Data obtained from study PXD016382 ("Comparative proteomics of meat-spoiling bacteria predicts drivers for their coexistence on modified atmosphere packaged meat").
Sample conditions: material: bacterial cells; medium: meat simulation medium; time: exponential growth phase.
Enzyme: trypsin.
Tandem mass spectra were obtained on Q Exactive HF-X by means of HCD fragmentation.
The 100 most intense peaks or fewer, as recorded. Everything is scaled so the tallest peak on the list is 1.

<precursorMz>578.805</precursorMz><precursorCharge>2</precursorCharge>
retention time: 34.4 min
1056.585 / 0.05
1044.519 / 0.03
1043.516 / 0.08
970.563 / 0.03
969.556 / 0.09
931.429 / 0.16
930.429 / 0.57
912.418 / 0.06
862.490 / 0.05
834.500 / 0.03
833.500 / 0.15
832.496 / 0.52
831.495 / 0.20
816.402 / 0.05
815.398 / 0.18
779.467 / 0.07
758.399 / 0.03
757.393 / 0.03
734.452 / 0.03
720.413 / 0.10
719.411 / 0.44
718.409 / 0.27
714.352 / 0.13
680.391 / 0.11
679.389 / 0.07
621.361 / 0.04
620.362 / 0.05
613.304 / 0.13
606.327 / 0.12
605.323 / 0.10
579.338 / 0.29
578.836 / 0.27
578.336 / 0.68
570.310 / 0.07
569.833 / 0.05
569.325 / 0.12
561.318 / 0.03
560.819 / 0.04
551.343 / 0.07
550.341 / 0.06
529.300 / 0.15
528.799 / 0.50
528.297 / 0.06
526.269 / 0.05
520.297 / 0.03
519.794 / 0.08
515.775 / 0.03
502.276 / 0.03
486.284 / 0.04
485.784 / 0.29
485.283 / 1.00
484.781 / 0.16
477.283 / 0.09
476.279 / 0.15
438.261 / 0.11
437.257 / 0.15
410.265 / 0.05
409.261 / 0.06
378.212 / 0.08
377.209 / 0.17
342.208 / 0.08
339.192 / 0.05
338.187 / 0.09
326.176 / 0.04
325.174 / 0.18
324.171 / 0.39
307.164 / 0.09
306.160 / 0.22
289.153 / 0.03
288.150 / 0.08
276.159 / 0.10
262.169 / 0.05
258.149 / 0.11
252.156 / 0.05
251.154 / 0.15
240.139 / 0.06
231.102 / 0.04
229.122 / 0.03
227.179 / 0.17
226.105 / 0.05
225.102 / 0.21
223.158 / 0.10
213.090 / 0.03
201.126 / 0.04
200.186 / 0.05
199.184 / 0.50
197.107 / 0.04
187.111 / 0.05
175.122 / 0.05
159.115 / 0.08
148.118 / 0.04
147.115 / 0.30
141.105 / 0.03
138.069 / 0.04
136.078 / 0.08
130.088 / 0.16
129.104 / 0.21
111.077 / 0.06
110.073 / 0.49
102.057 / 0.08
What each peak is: {"930.43": "y8", "199.18": "a2", "815.40": "y7", "227.18": "b2", "931.43": "y8 iso1", "613.30": "y5", "714.35": "y6", "338.19": "y2", "1043.52": "y9", "342.21": "b3", "136.08": "immonium Y", "912.42": "y8-H2O", "816.40": "y7 iso1", "526.27": "y4", "175.12": "y1", "200.19": "a2 iso1", "1044.52": "y9 iso1"}
Proposed peptide: LLDTTSSTYR
Match confidence: confident, 99%
Molecular formula: C49H81N13O19 | Calculated mass: 1155.5772 Da | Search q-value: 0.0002 | Source protein: 2-succinylbenzoate--CoA ligase (menE, A0A291KHQ6) | Protein positions: 246-255 | Taxon: Brochothrix thermosphacta | Precursor neutral mass: 1155.595 Da | Order not fixed by the main ion series: S7-T8
Probable co-eluting peptide: VSHLIEVTEK, 2+, precursor 577.83. Ions: y1 147.12, b2 187.11, y2 276.16, b3 324.17, y3 377.21, b4 437.26, y4 476.28, b5 550.34, y5 605.32, b6 679.39, y6 718.41, y7 831.50